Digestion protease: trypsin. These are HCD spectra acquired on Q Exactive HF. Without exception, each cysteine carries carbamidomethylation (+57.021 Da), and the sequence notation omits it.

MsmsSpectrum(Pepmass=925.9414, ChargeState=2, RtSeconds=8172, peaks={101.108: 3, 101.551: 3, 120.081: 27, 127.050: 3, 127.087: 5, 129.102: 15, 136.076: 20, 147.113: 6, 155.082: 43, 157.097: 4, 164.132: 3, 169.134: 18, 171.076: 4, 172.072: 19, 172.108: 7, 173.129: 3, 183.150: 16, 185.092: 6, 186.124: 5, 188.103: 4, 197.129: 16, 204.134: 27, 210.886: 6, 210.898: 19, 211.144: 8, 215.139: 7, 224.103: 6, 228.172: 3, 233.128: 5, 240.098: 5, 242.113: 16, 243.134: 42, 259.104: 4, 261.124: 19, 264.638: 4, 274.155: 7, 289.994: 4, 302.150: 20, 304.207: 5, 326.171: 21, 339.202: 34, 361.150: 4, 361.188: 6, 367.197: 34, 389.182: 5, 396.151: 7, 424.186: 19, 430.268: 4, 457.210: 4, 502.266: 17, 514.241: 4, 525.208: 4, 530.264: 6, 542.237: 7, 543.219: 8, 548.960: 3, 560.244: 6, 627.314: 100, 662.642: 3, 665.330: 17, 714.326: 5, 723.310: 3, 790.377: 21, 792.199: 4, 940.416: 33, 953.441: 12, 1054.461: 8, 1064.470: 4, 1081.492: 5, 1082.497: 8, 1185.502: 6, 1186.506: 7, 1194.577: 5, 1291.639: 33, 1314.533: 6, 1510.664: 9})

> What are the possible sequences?
GNSPGFPLQYYPYYGK (prob. 0.99)

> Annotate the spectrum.
627.314: y5 | 339.202: internal-PLQ | 367.197: y3 | 1291.639: y10 | 120.081: F immonium | 204.134: y2 | 790.377: y6 | 136.076: Y immonium | 302.150: internal-PGF | 172.072: b2 | 424.186: internal-YYP | 502.266: internal-PLQY | 665.330: internal-PLQYY | 242.113: internal-SPG | 129.102: y1-H2O | 953.441: y7 | 543.219: b6-NH3 | 542.237: b6-H2O | 396.151: b5-NH3 | 147.113: y1 | 560.244: b6 | 224.103: internal-SPG-H2O | 530.264: y4 | 1081.492: y8 | 389.182: internal-SPGF | 186.124: y2-H2O | 1194.577: y9 | 1064.470: y8-NH3 | 259.104: b3 | 101.108: K immonium

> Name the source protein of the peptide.
Sodium/potassium-transporting ATPase subunit beta-1 (ATP1B1, P05026), residues 233 to 248.